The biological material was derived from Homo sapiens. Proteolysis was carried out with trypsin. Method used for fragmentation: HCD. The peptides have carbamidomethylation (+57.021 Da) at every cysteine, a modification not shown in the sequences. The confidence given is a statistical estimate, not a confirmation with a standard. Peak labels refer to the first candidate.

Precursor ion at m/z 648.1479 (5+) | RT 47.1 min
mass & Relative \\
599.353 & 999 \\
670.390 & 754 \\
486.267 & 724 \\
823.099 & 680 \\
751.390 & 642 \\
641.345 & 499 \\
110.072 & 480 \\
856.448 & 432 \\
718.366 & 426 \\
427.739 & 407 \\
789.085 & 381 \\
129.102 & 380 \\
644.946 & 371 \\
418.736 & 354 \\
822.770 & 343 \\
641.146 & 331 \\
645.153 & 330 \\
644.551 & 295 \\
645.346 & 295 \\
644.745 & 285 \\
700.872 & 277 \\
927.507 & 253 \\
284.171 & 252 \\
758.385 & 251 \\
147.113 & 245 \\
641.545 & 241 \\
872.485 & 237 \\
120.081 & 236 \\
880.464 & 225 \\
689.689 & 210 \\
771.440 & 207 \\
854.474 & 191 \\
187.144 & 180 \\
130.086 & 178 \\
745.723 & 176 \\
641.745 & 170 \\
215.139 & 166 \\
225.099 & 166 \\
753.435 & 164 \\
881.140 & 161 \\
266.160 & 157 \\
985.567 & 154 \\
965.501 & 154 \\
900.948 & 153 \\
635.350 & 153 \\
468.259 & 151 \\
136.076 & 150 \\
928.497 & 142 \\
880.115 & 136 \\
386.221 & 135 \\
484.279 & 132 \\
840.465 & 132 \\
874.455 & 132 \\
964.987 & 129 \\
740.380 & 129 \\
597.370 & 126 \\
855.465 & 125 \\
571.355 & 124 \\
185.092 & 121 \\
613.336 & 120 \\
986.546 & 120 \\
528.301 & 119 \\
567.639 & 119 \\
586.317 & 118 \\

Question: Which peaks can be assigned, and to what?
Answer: 599.353 b5; 670.390 b6; 486.267 b4; 823.099 y22(3+) isotope; 751.390 y20(3+); 110.072 immonium H; 856.448 y23(3+); 718.366 y19(3+); 427.739 b8-H2O(2+); 789.085 y21(3+); 129.102 y1-H2O; 644.946 precursor-NH3(5+) isotope; 822.770 y22(3+); 645.153 precursor-NH3(5+) 2nd isotope; 644.551 precursor-H2O(5+); 644.745 precursor-NH3(5+); 700.872 y12(2+); 927.507 y8; 284.171 y2; 758.385 y13(2+); 147.113 y1; 872.485 b8; 689.689 b19(3+); 771.440 b7; 854.474 b8-H2O; 187.144 int TL-CO; 130.086 y1-NH3; 215.139 int TL; 225.099 int SH; 753.435 b7-H2O; 266.160 y2-H2O; 985.567 b9; 900.948 y16(2+); 635.350 y11(2+); 468.259 b4-H2O; 880.115 y24(3+); 386.221 b7(2+); 484.279 b9-H2O(2+); 840.465 y7; 964.987 y17(2+); 597.370 y5; 855.465 b8-NH3; 571.355 a5; 528.301 y9(2+)

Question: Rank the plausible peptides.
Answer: RLESIATTLVSHKADVDMVDKSGWSLLHK
P(correct): 0.99
Alternative assignments: none close

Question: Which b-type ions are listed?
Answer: b4, b5, b6, b7, b8, b9 and b19.

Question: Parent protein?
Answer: Rabankyrin-5 (ANKFY1, Q9P2R3), residues 267 to 295.